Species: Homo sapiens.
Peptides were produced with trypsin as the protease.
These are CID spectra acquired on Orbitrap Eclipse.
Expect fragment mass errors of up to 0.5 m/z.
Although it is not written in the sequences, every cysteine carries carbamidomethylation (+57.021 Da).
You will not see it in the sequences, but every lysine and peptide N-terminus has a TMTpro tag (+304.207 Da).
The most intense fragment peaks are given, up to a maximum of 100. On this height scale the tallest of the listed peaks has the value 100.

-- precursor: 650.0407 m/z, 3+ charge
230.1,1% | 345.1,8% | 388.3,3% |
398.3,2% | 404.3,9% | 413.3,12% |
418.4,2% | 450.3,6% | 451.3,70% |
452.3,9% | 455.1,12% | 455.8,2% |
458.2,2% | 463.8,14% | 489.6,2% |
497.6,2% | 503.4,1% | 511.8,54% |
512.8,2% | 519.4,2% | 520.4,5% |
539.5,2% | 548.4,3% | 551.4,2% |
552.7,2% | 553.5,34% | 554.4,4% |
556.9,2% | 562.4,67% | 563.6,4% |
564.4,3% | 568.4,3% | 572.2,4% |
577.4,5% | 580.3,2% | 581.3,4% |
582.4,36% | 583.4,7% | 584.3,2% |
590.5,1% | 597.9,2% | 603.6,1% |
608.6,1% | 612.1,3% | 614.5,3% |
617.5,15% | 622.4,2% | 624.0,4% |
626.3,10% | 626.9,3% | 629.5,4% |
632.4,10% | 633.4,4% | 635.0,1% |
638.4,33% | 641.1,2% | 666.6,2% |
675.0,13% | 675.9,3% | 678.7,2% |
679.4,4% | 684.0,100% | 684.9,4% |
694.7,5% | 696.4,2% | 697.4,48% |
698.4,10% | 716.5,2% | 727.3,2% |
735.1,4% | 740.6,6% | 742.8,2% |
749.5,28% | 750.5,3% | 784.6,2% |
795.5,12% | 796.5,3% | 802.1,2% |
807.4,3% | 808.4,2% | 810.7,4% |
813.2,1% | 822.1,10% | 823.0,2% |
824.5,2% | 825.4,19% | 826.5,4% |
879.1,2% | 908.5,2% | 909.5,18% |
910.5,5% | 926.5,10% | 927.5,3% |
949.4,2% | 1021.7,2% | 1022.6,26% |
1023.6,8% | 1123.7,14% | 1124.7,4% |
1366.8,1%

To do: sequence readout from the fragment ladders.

Neutral precursor mass: 1947.100 Da, from m/z 650.0407 at charge 3+.

The y-ion series, read from the C-terminus, with a start of 19.018 (water plus a proton):
y1 451.3: +432.3 = K(+304.21)
y2 582.4: +131.1 = M
y3 697.4: +115.0 = D
y4 825.4: +128.0 = Q
y5 926.5: +101.1 = T
The gap from the last y ion to the whole peptide (MH+) is 1021.6, which corresponds to a gap of unknown composition

b ladder as read from the N-terminus, with a proton (1.007) as the base:
b1 418.4: +417.4 = L/I with the terminal +304.21
b3 632.4: +214.0 = maybe D + V, or L/I + T; order not shown
b4 795.5: +163.1 = Y
b5 909.5: +114.0 = N
b6 1022.6: +113.1 = L/I
b7 1123.7: +101.1 = T
b9 1366.8: +243.1 = maybe D + Q, or E + N, or G + W, or R + S; order not shown
The last b ion falls 563.3 short of MH+ minus water, which corresponds to maybe K(+304.21) + M; order not shown

Together the steps give L[214.0]YNLTQDMK, with each open stretch written as its mass. Leu and Ile weigh the same, so both are written L.

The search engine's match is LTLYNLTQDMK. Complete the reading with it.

214.0 = TL (calculated 214.132)
Peptide mass: 1947.100 Da (calculated).

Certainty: secure, 99%
Fragment assignments: 413.3 = y4++; 418.4 = b1+; 451.3 = y1+; 452.3 = y1+ 13C; 463.8 = y5++; 511.8 = b6++; 520.4 = y6++; 553.5 = b7-H2O++; 562.4 = b7++; 577.4 = y7++; 582.4 = y2+; 583.4 = y2+ 13C; 617.5 = b8-H2O++; 626.3 = b8++; 632.4 = b3+; 633.4 = b3+ 13C; 675.0 = b9-H2O++; 679.4 = y3-H2O+; 684.0 = b9++; 697.4 = y3+; 698.4 = y3+ 13C; 749.5 = b10++; 795.5 = b4+; 796.5 = b4+ 13C; 807.4 = y4-H2O+; 825.4 = y4+; 826.5 = y4+ 13C; 908.5 = y5-H2O+; 909.5 = b5+; 910.5 = b5+ 13C; 926.5 = y5+; 927.5 = y5+ 13C; 1022.6 = b6+; 1023.6 = b6+ 13C; 1123.7 = b7+; 1124.7 = b7+ 13C; 1366.8 = b9+